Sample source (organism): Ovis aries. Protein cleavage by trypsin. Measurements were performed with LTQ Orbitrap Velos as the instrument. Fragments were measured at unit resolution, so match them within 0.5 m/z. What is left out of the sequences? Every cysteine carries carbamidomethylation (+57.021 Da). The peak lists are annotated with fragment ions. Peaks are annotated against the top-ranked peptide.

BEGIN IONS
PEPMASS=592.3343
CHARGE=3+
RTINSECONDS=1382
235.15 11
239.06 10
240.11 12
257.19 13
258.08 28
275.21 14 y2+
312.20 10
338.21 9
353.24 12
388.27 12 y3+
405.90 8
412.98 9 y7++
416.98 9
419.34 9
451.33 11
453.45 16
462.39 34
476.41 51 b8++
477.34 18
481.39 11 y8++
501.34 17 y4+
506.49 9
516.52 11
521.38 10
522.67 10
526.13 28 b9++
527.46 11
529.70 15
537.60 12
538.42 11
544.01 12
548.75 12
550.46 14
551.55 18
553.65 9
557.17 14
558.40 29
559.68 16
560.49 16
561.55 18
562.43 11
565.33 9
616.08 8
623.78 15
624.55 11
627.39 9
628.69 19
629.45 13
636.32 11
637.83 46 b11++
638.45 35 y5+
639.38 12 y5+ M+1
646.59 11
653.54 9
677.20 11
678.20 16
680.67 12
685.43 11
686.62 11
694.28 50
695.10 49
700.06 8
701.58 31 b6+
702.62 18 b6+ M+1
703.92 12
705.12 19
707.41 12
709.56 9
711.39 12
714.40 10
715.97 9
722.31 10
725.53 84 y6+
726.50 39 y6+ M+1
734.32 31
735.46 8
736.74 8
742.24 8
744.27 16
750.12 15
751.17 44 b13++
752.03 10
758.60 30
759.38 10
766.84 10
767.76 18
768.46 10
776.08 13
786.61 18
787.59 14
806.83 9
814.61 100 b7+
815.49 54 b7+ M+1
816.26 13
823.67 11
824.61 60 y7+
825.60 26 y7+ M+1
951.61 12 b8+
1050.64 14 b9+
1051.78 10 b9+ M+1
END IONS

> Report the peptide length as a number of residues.
15 residues long.

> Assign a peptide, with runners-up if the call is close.
ITRSENLHVSHILQK (prob. 99%)

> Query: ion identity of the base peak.
Assignment for m/z 814.61: b7+, i.e. the first 7 residues (ITRSENL), charge 1+.